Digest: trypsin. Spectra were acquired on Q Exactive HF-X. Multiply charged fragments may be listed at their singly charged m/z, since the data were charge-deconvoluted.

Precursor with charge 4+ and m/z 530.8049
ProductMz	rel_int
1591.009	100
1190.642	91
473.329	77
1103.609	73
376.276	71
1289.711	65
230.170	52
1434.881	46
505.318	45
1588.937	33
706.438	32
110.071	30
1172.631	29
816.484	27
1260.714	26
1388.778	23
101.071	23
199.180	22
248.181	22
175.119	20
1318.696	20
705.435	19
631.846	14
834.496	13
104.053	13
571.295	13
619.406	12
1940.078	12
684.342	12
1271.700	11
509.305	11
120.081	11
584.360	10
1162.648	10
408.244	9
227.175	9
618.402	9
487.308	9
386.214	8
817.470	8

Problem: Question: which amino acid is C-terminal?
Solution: Lysine [K].

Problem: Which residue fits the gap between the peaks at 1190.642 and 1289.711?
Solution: The spacing of 99.069 matches valine (V), whose residue mass is 99.068.

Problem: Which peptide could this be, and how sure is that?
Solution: {"[TMT6plex]-GK[TMT6plex]ENTDSVVMQPK[TMT6plex]": "99%"}

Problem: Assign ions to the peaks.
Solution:
imm Q 101.071
imm M 104.053
tag ion 230.170
y1 376.276
y2 473.329
internal K[TMT6plex]E 487.308
y7^2+ 509.305
y3-NH3 584.360
b6 1103.609
a7 1162.648
b7-H2O 1172.631
b7 1190.642
b8-H2O 1271.700
b8 1289.711
b9 1388.778

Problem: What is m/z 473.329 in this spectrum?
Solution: At m/z 473.329 the ion is y2, which denotes the last 2 residues (PK), charge 1+.

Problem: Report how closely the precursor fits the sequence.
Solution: The computed m/z is 530.8052; the error is therefore -0.5 ppm.

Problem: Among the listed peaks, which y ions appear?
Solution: y1, y2 and y7.